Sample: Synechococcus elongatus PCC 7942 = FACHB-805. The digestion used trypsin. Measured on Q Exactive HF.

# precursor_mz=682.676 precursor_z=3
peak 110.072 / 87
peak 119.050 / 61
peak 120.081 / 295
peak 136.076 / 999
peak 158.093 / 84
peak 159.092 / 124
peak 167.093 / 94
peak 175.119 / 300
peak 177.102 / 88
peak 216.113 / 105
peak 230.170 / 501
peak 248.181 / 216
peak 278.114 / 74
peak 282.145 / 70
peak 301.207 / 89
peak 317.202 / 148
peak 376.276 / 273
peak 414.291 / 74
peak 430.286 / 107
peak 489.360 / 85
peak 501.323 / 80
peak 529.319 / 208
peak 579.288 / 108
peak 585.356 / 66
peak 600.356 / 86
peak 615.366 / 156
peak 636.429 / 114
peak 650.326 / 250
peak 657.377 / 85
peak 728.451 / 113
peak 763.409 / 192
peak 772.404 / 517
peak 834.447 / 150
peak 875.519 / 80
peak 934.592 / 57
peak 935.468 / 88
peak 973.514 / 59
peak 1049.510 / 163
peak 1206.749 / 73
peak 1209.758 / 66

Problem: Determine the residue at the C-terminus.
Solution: Residue: arginine (R).

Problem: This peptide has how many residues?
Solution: Length: 16 residues.

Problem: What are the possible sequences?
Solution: (tmt)-AIDAGDYNYAIAFQER, probability 0.99

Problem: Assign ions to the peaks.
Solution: 175.119 is y1 | 579.288 is y4 | 650.326 is y5 | 763.409 is y6 | 834.447 is y7 | 301.207 is b1 | 414.291 is b2 | 529.319 is b3 | 600.356 is b4 | 657.377 is b5 | 772.404 is b6 | 935.468 is b7 | 1049.510 is b8 | 158.093 is y1-NH3 | 501.323 is a3 | 278.114 is int. YN | 120.081 is Imm-F | 136.076 is Imm-Y | 230.170 is cleaved tag

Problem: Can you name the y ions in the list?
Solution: y1, y4, y5, y6 and y7.

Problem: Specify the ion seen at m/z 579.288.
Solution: The peak at m/z 579.288 is the ion y4, which here means the last 4 residues (FQER), charge 1+.